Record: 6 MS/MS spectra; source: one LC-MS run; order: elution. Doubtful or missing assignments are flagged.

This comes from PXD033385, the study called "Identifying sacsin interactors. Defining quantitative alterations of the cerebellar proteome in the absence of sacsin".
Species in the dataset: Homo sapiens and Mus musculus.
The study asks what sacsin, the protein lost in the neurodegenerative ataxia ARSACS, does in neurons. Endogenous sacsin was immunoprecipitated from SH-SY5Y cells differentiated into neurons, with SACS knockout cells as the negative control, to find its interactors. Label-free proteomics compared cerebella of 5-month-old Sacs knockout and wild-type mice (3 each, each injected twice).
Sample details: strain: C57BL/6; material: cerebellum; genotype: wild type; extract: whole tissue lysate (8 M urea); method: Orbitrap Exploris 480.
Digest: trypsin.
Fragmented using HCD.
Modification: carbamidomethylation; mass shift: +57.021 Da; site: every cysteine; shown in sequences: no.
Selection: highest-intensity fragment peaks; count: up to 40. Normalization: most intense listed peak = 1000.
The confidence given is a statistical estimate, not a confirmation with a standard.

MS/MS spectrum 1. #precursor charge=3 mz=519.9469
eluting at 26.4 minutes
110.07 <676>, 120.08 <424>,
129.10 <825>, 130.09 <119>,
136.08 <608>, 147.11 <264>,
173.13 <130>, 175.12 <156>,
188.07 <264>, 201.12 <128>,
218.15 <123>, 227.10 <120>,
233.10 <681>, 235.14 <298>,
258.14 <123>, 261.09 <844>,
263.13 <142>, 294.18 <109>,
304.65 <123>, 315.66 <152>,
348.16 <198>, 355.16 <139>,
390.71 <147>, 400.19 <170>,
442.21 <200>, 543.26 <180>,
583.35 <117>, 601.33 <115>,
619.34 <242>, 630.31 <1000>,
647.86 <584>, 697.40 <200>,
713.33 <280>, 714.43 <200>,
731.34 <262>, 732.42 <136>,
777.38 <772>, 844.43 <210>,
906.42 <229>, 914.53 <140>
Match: RGNNTTSLLS[Dehydrated]QSVAK
Certainty: less likely, 25%
Competing matches: RGNNTTSLLSQS[Dehydrated]VAK [less likely, 25%]; RGNNTTS[Dehydrated]LLSQSVAK [less likely, 10%]; none of these [about even, 40%]
These differ only in where the modification sits.
Precursor neutral mass: 1556.819 Da
Peak identities, taking the likeliest candidate:
129.10 → y1-H2O
130.09 → y1-NH3
147.11 → y1
201.12 → y2-NH3
218.15 → y2
258.14 → y5-NH3++
263.13 → b5-H2O++
442.21 → b4
543.26 → b5
601.33 → y6
713.33 → b7-H2O
731.34 → b7
844.43 → b8
914.53 → y9

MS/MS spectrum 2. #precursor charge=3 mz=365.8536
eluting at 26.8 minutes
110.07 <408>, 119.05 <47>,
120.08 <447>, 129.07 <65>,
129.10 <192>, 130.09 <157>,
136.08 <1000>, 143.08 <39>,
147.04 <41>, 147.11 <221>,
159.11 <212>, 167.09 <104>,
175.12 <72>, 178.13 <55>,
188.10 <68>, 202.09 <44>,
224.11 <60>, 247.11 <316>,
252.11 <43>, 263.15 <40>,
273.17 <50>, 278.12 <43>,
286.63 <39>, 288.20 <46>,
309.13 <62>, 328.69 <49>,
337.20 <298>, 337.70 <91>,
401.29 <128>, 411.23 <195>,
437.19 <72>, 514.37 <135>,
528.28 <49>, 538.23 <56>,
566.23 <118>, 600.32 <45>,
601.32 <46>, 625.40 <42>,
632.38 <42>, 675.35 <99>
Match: QEYEDIAVK via the M+1 peak
Certainty: highly likely, 85%
Competing matches: none of these [less likely, 15%]
Modifications: none | Precursor neutral mass: 1094.539 Da (M+1 peak)
Peak identities:
129.10 → y1-H2O
130.09 → y1-NH3
136.08 → Imm-Y
147.11 → y1
159.11 → y3++
273.17 → y5++
328.69 → y6-H2O++
337.70 → y6++

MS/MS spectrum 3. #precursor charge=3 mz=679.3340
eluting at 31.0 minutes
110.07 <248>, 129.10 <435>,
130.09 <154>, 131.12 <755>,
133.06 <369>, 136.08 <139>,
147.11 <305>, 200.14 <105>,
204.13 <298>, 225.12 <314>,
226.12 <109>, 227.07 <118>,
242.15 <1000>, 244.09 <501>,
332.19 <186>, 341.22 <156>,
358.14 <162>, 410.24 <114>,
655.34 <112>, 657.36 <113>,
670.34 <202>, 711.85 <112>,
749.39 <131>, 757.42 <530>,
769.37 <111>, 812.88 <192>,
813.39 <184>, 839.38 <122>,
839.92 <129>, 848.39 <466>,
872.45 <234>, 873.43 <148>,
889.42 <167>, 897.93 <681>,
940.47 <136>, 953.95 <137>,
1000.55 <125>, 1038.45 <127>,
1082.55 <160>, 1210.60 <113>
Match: no confident match
Precursor neutral mass: 2034.980 Da

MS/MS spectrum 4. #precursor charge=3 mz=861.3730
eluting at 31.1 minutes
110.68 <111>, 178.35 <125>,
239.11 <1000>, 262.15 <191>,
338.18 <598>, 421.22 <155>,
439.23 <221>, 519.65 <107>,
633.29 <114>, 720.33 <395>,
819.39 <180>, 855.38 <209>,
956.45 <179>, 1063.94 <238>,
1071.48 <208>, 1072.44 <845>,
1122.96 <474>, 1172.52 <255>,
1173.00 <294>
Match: THVTPMDEEENEVN[Deamidated]HVSGGQESR
Certainty: highly likely, 85%
Competing matches: none of these [less likely, 15%]
Modifications: deamidation on N14 | Precursor neutral mass: 2581.097 Da
Peak identities:
239.11 → b2
262.15 → y2
338.18 → b3
421.22 → b4-H2O
439.23 → b4
633.29 → y6
720.33 → y7
819.39 → y8
855.38 → precursor-H2O+++
956.45 → y9
1063.94 → y19-NH3++
1071.48 → y10
1072.44 → y19++
1122.96 → y20++
1172.52 → y21++

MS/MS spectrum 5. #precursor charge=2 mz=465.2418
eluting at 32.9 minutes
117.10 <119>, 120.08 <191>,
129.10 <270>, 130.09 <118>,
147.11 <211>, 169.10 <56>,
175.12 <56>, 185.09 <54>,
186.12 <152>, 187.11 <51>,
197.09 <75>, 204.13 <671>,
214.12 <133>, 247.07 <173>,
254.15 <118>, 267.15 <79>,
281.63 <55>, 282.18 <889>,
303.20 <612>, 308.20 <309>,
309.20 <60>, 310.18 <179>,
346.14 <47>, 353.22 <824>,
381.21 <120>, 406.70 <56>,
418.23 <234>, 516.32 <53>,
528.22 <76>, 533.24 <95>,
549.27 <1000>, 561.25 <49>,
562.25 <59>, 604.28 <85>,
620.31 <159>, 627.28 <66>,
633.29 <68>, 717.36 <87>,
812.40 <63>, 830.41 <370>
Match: VN[Ammonia-loss]LAMDVGK
Certainty: less likely, 35%
Competing matches: none of these [more likely than not, 65%]
Precursor neutral mass: 928.469 Da
Peak identities:
129.10 → y1-H2O
130.09 → y1-NH3
147.11 → y1
169.10 → a2
186.12 → y2-H2O
187.11 → y2-NH3
197.09 → b2
204.13 → y2
247.07 → int MD
282.18 → a3
303.20 → y3
310.18 → b3
346.14 → int MDV
353.22 → a4
381.21 → b4
406.70 → y8-H2O++
418.23 → y4
549.27 → y5
620.31 → y6
627.28 → b6
812.40 → y8-H2O
830.41 → y8

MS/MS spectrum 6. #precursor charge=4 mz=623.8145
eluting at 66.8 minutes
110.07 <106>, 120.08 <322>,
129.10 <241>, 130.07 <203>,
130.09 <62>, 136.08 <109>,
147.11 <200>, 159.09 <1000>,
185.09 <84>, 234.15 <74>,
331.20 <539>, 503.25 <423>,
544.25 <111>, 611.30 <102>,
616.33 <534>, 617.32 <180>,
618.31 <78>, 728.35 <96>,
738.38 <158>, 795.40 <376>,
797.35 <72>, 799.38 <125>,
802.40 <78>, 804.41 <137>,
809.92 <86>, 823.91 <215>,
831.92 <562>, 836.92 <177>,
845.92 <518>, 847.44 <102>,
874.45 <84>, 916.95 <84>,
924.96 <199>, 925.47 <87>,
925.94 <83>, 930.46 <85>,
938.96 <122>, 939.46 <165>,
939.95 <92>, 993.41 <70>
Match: [Glu->pyro-Glu]-EEFRPSAPYRIFNTWLGDPSK
Certainty: about even, 55%
Competing matches: none of these [about even, 45%]
Precursor neutral mass: 2491.229 Da
Peak identities:
120.08 → Imm-F
129.10 → y1-H2O
130.09 → y1-NH3
136.08 → Imm-Y
147.11 → y1
159.09 → Imm-W
185.09 → int PS
234.15 → y2
331.20 → y3
503.25 → y5
544.25 → b4
616.33 → y6
738.38 → b12++
795.40 → b13++
799.38 → b7
802.40 → y7
836.92 → b14-H2O++
845.92 → b14++
847.44 → y14++
874.45 → y15-NH3++
938.96 → b15++
939.46 → b15++ 13C